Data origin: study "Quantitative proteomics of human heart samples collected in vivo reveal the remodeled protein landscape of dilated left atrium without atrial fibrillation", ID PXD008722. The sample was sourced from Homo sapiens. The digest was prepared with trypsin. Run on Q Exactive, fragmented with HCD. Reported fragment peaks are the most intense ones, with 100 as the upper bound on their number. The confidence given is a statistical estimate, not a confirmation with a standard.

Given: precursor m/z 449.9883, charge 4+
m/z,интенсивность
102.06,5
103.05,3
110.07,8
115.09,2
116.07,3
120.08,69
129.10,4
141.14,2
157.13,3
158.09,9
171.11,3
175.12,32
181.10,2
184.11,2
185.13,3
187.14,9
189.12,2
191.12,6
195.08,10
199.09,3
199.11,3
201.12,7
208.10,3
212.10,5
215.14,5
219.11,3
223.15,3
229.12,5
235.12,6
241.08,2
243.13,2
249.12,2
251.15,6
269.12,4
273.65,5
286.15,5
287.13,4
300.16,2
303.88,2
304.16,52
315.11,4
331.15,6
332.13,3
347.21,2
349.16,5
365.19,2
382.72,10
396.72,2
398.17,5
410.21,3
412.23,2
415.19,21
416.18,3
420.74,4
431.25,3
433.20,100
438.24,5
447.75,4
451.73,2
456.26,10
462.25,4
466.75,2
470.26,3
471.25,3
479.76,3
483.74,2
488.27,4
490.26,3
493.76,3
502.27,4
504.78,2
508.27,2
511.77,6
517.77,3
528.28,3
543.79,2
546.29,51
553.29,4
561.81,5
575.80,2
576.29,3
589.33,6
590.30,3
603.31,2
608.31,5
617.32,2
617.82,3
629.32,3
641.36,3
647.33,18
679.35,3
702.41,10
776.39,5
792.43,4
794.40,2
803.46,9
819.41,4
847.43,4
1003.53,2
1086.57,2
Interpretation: NPHLNKDLAFTLEER, secure
Modifications: none | Chemical formula: C79H125N23O25 | Calculated mass: 1795.9217 Da | Precursor error: +1.3 ppm | Explained intensity: 75% | Cleavages seen: 12 of 14 | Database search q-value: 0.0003 | Taxon: Homo sapiens | Observed mass: 1795.924 Da | Stretches of unproven order: N1-P2, K6-D7
Assigned peaks:
- 102.06: E immonium
- 110.07: H immonium
- 120.08: F immonium
- 157.13: int(LA-CO)
- 158.09: y_1-NH3
- 175.12: y_1
- 184.11: a_2
- 185.13: int(LA)
- 187.14: int(TL-CO)
- 191.12: int(AF-CO)
- 195.08: b_2-NH3
- 201.12: int(DL-CO)
- 208.10: y_3-H2O++
- 212.10: b_2
- 215.14: int(TL)
- 219.11: int(AF)
- 223.15: int(HL-CO)
- 229.12: int(DL)
- 235.12: int(PH)
- 243.13: int(LE)
- 249.12: int(FT)
- 251.15: int(HL)
- 273.65: y_4++
- 286.15: y_2-H2O
- 287.13: y_2-NH3
- 300.16: int(DLA)
- 304.16: y_2
- 331.15: b_3-H2O
- 332.13: b_3-NH3
- 349.16: b_3
- 365.19: int(HLN)
- 410.21: b_7++
- 415.19: y_3-H2O
- 416.18: y_3-NH3
- 433.20: y_3
- 462.25: b_4
- 466.75: b_8++
- 471.25: int(LNKD)
- 493.76: b_9-NH3++
- 502.27: b_9++
- 528.28: y_4-H2O
- 546.29: y_4
- 575.80: b_10++
- 576.29: b_5
- 617.32: b_11-H2O++
- 617.82: b_11-H2O++ isotope
- 629.32: y_5-H2O
- 647.33: y_5
- 776.39: y_6-H2O
- 819.41: b_7
- 847.43: y_7-H2O
- 1003.53: b_9